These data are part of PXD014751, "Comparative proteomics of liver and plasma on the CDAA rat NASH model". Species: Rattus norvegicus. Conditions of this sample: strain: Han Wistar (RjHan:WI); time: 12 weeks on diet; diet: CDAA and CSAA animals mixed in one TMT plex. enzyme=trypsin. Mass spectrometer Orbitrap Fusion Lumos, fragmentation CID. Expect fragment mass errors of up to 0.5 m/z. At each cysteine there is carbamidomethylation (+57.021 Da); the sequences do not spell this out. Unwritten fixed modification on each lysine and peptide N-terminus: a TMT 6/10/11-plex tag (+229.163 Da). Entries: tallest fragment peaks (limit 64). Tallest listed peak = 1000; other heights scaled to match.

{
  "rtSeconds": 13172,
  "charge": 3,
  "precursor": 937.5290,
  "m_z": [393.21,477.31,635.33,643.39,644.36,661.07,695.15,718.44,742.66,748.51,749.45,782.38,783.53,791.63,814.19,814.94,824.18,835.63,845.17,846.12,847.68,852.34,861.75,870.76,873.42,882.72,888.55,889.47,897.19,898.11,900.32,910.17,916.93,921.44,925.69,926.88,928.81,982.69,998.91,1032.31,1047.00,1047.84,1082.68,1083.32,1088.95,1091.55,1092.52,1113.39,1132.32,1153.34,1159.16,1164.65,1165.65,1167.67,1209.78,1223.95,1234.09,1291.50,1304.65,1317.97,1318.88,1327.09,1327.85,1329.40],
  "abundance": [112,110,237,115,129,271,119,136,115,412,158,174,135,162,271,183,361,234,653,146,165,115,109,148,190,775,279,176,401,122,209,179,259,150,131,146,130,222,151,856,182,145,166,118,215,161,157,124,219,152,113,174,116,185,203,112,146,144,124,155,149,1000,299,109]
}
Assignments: 1032.31 y15++, 748.51 b4, 824.18 y11++, 635.33 b3, 982.69 b13++, 1132.32 b16++, 1088.95 y16++, 1167.67 b17++, 1047.00 b14++, 910.17 y13++, 1164.65 b8, 1082.68 b15++, 847.68 y6, 749.45 b4 13C, 1317.97 y8, 1153.34 y17++, 1318.88 y8 13C, 718.44 y5, 695.15 y9++, 1165.65 b8 13C, 393.21 b1, 477.31 y2
Proposed peptide: YIELPFGDEEALKEAVATK (0.99)
Mods: only the fixed ones
Matched intensity: 35%
Bonds covered: 13 of 18
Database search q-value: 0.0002
Organism: Rattus norvegicus
Observed mass: 2809.565 Da
Stretches of unproven order: P5-F6, G7-D8, L12-K13, T18-K19